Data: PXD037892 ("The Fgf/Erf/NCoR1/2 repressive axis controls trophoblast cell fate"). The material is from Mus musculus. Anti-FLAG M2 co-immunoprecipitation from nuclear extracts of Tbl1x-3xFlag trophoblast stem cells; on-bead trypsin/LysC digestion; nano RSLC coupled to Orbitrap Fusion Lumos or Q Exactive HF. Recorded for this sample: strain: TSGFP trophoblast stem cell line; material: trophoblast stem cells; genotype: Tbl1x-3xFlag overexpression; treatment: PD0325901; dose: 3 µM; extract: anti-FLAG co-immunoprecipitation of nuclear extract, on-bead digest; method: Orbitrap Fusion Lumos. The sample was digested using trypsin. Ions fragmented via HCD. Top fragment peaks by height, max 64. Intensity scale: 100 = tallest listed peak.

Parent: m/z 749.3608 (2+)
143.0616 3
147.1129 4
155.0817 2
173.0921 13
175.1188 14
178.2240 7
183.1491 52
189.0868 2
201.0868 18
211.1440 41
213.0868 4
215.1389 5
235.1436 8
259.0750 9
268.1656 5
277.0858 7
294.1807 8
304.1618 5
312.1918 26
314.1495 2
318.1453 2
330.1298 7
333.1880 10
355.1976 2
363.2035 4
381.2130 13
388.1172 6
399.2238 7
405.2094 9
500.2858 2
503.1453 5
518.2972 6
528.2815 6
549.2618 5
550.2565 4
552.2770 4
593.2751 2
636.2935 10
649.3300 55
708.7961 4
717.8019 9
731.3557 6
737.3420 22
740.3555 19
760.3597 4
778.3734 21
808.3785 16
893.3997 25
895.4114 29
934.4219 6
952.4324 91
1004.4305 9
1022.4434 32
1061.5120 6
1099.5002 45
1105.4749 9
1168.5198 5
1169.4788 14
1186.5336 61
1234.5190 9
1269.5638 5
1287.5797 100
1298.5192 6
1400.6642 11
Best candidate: PLTSFGSATSSEGTR 99%
Formula: C62H100N18O25
Monoisotopic mass: 1496.7107 Da
Error: -2.4 ppm
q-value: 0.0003
From protein: Protein PRRC2C (Prrc2c, Q3TLH4)
Organism: Mus musculus
Interpreted peaks:
143.0616 3 unknown
147.1129 4 unknown
155.0817 2 internal AT-H2O
173.0921 13 internal AT
175.1188 14 y_1
178.2240 7 unknown
183.1491 52 a_2
189.0868 2 internal TS
201.0868 18 unknown
211.1440 41 b_2
213.0868 4 unknown
215.1389 5 internal LT
235.1436 8 unknown
259.0750 9 unknown
268.1656 5 unknown
277.0858 7 unknown
294.1807 8 b_3-H2O
304.1618 5 unknown
312.1918 26 b_3
314.1495 2 unknown
318.1453 2 unknown
330.1298 7 unknown
333.1880 10 y_3
355.1976 2 unknown
363.2035 4 unknown
381.2130 13 b_4-H2O
388.1172 6 unknown
399.2238 7 b_4
405.2094 9 unknown
500.2858 2 unknown
503.1453 5 unknown
518.2972 6 unknown
528.2815 6 b_5-H2O
549.2618 5 y_5
550.2565 4 y_11++
552.2770 4 unknown
593.2751 2 unknown
636.2935 10 y_6
649.3300 55 unknown
708.7961 4 unknown
717.8019 9 unknown
731.3557 6 unknown
737.3420 22 y_7
740.3555 19 parent-H2O++
760.3597 4 unknown
778.3734 21 unknown
808.3785 16 y_8
893.3997 25 unknown
895.4114 29 y_9
934.4219 6 y_10-H2O
952.4324 91 y_10
1004.4305 9 unknown
1022.4434 32 unknown
1061.5120 6 unknown
1099.5002 45 y_11
1105.4749 9 unknown
1168.5198 5 y_12-H2O
1169.4788 14 unknown
1186.5336 61 y_12
1234.5190 9 unknown
1269.5638 5 y_13-H2O
1287.5797 100 y_13
1298.5192 6 unknown
1400.6642 11 y_14